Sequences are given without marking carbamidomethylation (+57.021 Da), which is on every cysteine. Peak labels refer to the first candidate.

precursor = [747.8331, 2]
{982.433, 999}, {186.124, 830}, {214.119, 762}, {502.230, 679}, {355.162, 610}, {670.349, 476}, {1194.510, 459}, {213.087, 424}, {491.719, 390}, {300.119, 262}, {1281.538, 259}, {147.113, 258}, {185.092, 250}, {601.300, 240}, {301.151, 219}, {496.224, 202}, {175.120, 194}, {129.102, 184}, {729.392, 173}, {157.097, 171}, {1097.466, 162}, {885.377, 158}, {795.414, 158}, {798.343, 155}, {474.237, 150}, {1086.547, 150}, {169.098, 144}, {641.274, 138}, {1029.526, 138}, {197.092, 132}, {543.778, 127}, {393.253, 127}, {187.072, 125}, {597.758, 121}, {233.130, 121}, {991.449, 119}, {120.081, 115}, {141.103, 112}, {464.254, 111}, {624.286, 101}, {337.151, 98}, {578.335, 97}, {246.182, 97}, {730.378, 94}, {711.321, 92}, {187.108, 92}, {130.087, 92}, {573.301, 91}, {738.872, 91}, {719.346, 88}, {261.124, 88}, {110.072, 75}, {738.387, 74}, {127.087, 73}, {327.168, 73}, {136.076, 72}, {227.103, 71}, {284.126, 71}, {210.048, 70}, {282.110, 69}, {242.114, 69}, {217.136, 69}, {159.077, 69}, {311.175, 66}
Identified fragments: {"147.113": "y1", "464.254": "y4", "624.286": "y5", "711.321": "y6", "798.343": "y7", "885.377": "y8", "982.433": "y9", "491.719": "y9^2", "1097.466": "y10", "1194.510": "y11", "597.758": "y11^2", "1281.538": "y12", "641.274": "y12^2", "214.119": "b2", "301.151": "b3", "129.102": "y1-H2O", "130.087": "y1-NH3", "197.092": "b2-NH3", "284.126": "b3-NH3", "186.124": "a2", "157.097": "SP-CO internal", "169.098": "VS-H2O internal", "185.092": "SP internal", "187.108": "VS internal", "213.087": "PD internal", "233.130": "PY-CO internal", "261.124": "PY internal", "282.110": "SPD-H2O internal", "300.119": "SPD internal", "136.076": "imm. Y"}
Leading candidate: NVSPDPSSSCGPYK
Confidence: 0.99
Mods: only the fixed ones
Precursor mass error: +4.0 ppm
Protein's organism: Caenorhabditis elegans
Neutral mass: 1493.652 Da
Order taken from the database: N1-V2, G11-Y13

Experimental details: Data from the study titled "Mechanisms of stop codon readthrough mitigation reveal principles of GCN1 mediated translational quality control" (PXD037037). The study covers Caenorhabditis elegans and Homo sapiens. Peptides were generated by digestion with trypsin. Setup: Q Exactive HF, HCD.